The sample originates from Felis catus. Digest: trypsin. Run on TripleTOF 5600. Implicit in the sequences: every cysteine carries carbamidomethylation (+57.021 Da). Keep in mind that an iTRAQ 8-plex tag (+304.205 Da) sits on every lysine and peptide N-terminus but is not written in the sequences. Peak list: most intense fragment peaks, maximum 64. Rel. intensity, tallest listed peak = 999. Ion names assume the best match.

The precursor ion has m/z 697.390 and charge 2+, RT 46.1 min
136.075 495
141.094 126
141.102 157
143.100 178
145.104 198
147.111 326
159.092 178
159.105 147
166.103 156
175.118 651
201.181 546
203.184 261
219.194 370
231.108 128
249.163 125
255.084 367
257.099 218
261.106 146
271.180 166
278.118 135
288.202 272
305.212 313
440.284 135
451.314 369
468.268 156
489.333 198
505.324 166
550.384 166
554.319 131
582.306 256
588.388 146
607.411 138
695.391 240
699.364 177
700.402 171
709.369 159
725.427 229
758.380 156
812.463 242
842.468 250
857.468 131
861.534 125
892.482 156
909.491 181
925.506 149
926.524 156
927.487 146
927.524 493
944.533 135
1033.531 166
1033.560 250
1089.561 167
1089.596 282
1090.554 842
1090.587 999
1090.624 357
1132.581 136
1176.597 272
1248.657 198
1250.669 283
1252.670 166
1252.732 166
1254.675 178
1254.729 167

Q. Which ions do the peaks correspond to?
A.
175.118  y1
136.075  Y immonium
305.212  whole tag
288.202  y2
842.468  b4
812.463  y6
1089.561  b6-NH3
925.506  b5-H2O
440.284  a1
554.319  a2

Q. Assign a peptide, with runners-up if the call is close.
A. YNIFTYLR, probability 99%